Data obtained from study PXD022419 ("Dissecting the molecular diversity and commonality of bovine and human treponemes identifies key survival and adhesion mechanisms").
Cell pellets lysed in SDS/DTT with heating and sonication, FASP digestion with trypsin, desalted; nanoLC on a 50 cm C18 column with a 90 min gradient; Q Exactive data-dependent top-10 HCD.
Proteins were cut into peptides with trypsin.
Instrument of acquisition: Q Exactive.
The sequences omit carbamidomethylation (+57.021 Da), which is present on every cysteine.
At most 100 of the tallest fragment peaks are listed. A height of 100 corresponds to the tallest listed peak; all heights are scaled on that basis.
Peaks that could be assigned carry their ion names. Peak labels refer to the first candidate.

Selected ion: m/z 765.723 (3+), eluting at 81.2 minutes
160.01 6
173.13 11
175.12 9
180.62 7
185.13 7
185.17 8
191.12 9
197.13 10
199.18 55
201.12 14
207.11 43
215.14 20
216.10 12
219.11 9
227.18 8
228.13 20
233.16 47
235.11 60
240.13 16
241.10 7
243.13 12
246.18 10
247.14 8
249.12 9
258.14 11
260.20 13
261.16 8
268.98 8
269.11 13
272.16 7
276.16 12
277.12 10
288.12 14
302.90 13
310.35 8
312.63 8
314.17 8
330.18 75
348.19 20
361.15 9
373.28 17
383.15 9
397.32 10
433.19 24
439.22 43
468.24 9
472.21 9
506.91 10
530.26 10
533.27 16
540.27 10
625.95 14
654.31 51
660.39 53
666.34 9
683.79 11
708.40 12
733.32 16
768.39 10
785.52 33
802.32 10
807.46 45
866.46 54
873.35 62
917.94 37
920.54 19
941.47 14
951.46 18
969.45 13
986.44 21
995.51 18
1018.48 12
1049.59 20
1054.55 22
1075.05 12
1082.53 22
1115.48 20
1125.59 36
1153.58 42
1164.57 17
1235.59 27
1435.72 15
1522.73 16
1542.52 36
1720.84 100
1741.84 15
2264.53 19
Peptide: none found
Observed mass: 2294.147 Da